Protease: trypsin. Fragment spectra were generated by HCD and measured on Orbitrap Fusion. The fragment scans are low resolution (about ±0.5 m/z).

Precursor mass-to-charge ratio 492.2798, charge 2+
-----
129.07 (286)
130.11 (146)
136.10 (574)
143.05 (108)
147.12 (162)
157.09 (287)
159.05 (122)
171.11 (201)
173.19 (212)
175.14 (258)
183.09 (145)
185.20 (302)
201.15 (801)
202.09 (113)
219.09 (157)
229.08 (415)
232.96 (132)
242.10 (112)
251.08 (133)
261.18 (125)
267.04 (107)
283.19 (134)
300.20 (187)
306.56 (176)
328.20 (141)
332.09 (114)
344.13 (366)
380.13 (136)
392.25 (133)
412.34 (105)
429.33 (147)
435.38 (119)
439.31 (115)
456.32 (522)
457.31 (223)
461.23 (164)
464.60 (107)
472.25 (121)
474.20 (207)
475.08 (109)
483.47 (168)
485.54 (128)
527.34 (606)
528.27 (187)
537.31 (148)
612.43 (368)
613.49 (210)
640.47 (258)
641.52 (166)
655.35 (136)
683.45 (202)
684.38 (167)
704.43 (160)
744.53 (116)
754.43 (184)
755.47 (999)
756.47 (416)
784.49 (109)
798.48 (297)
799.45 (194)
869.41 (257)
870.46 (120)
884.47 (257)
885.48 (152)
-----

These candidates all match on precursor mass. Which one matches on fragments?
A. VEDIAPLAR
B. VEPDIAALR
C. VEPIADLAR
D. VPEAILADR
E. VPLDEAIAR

Choice A, VEDIAPLAR.

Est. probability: 0.99
Peak identities: 157.09 y1-18, 175.14 y1, 201.15 a2, 229.08 b2, 344.13 b3, 439.31 y4-17 or b4-18, 456.32 y4, 483.47 prec-18^2+, 527.34 y5, 640.47 y6, 755.47 y7, 756.47 y7 isotope, 884.47 y8, 885.48 y8 isotope